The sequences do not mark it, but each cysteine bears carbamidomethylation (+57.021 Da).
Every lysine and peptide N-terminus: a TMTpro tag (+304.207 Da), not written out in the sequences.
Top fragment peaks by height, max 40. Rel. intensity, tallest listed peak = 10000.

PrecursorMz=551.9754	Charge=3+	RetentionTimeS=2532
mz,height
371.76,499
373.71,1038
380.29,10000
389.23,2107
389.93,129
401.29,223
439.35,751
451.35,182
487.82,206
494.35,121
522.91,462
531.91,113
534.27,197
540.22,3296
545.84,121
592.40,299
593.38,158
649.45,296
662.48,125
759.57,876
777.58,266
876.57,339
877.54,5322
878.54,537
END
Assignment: ATDGPMPQTK
Estimated probability: 85%
Could also be: nothing close
Calculated mass: 1652.9053 Da | Matched intensity: 45% | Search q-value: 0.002 | Protein match: Elongation factor Tu (tuf, A0A5P2BKF2) | Species: Streptomyces venezuelae | Observed mass: 1652.904 Da | Specificity: one end was not made by the enzyme
Fragment ions: 877.54 b6, 389.23 y4^2, 373.71 b5^2, 759.57 y4-18, 439.35 b6^2, 878.54 b6 M+1, 522.91 y7-18^2, 592.40 b3, 649.45 b4, 777.58 y4, 487.82 b7^2, 451.35 y1

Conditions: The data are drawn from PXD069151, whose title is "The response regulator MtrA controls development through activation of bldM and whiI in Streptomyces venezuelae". Organism: Streptomyces venezuelae. The study asks how the response regulator MtrA controls development in Streptomyces venezuelae, whose deletion mutant is bald on R2YE but sporulates on MYM agar. Wild-type and mtrA deletion strains were grown on MYM or R2YE (without glucose) agar and compared by TMT-multiplexed proteomics. Sample details: strain: NRRL B-65442; material: mycelium from agar colonies; time: 5 days; mixed channels: wild type and mtrA deletion, each on MYM agar and R2YE agar; genome: NZ_CP018074.1. The proteins had been digested by trypsin. Measured on Orbitrap Eclipse (CID). Fragment tolerance: 0.5 m/z.